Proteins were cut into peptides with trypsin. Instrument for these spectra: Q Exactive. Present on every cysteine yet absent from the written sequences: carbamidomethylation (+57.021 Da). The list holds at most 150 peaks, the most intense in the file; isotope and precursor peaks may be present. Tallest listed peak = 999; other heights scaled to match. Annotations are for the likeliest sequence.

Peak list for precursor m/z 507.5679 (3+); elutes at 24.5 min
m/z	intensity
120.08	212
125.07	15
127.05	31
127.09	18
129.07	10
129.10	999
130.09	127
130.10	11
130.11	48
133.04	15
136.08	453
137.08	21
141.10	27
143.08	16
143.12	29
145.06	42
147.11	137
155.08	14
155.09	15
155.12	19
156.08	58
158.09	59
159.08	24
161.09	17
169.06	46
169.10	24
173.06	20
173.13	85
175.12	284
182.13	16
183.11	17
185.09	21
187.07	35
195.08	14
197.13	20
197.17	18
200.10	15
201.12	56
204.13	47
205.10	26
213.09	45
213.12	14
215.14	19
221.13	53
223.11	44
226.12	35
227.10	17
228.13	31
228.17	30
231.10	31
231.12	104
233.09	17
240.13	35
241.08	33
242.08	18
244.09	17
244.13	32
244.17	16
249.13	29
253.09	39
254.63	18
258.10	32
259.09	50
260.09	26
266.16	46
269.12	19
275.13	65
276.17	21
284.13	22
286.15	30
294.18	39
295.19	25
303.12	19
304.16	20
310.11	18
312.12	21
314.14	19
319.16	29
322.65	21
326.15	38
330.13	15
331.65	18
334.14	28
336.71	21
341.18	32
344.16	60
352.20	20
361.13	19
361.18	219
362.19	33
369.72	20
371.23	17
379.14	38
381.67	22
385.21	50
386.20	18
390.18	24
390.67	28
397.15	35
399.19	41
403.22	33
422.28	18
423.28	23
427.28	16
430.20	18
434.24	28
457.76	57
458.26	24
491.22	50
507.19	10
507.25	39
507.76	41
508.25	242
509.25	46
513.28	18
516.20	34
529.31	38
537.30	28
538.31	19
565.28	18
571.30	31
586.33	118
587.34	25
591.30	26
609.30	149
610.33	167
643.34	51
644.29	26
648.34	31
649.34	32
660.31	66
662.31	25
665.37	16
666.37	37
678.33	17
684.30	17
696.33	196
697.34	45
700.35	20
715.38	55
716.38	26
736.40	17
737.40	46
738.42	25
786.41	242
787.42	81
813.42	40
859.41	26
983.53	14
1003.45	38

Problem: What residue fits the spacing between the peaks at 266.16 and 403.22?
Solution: The gap is 137.06, which matches histidine (H), residue mass 137.06.

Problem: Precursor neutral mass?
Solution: Using (m/z − 1.00728) × 3, the mass is 1519.682 Da.

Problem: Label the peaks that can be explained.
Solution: {"120.08": "imm F", "125.07": "b2-NH3++", "136.08": "imm Y", "137.08": "imm Y 13C", "158.09": "y1-NH3+", "175.12": "y1+", "249.13": "b2-NH3+", "254.63": "y4++", "266.16": "b2+", "286.15": "y2-H2O+", "304.16": "y2+", "310.11": "internal HDG", "322.65": "b6-H2O++", "331.65": "b6++", "334.14": "internal FGE", "344.16": "y3-NH3+", "361.18": "y3+", "362.19": "y3+ 13C", "385.21": "b3-H2O+", "397.15": "internal HDGS", "403.22": "b3+", "430.20": "y7++", "491.22": "y4-NH3+", "591.30": "y5-H2O+", "609.30": "y5+", "644.29": "b6-H2O+", "662.31": "b6+", "678.33": "y6-H2O+", "696.33": "y6+", "697.34": "y6+ 13C", "1003.45": "y9+"}

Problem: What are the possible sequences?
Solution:
1. KHHDGSYSTFGER 99%

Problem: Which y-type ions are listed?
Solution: y1, y2, y3, y4, y5, y6, y7 and y9.

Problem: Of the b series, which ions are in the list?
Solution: b2, b3 and b6.